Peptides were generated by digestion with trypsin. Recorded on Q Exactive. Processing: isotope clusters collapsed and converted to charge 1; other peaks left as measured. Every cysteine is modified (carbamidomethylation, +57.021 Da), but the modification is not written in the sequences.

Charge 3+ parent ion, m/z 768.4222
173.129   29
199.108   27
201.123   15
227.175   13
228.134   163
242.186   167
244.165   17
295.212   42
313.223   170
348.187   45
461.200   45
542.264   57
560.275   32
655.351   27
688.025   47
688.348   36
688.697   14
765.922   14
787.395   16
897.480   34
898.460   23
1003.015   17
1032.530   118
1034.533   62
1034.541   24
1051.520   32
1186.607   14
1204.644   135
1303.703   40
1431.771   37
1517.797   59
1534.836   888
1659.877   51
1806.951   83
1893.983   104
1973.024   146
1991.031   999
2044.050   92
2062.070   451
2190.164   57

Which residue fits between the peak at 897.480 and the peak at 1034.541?
Between the peaks lies a gap of 137.061, matching histidine (H), for which the residue mass is 137.059.

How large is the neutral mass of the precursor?
2302.245 Da, i.e. (m/z − 1.00728) × 3.

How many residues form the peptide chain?
22 residues in total.

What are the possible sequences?
LKAPSFEVQVGLHELLGHGSGK
Estimated confidence: 0.99

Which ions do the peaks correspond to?
y19 1991.031, y20 2062.070, b3 313.223, b2 242.186, internal-VQ 228.134, y19-H2O 1973.024, y12 1204.644, y18 1893.983, y20-H2O 2044.050, y17 1806.951, b14-H2O 1517.797, y6 542.264, y21 2190.164, y16 1659.877, y20 3+ 688.025, y4 348.187, internal-PSFE 461.200, b3-H2O 295.212, y13 1303.703, y14 1431.771, y9 897.480, internal-PSFEV 560.275, y7 655.351, y10 1034.541, y15 2+ 765.922, internal-LL 227.175